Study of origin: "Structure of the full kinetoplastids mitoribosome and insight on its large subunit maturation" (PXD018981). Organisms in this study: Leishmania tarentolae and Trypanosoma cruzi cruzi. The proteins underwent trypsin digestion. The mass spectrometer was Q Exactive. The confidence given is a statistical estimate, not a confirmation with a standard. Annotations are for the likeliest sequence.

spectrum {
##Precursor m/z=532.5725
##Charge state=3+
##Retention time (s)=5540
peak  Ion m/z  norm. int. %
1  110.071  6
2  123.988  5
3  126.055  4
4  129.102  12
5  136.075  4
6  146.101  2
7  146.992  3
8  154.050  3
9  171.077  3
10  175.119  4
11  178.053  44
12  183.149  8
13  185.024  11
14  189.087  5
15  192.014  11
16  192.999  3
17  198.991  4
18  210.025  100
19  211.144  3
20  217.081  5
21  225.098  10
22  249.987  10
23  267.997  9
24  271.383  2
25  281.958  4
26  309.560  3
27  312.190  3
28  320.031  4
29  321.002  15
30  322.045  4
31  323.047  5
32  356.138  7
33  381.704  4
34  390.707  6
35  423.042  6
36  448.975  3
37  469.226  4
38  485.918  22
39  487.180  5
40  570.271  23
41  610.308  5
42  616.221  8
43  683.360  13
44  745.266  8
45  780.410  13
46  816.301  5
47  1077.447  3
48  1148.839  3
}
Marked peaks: 175.12 y1 +R; 469.23 y3 +YM; 570.27 y4 +T; 683.36 y5 +L; 780.41 y6 +P; 390.71 y6++; 225.10 b2 +SH; 356.14 b3 +M; 487.18 b4 +M; 616.22 b5 +E; 745.27 b6 +E; 816.30 b7 +A; 381.70 y6-H2O++; 312.19 PLT internal; 110.07 imm(H); 136.08 imm(Y)
Peptide call: SHMMEEAPLTYMR
Reliability: 0.99
Other candidates: none close
Mods: none
Molecular formula: C67H106N18O21S3
Calculated mass: 1594.6942 Da
Mass error: +0.9 ppm
Share of listed intensity explained: 28%
Bonds covered: 10 of 12
Order taken from the database: S1-H2, Y11-M12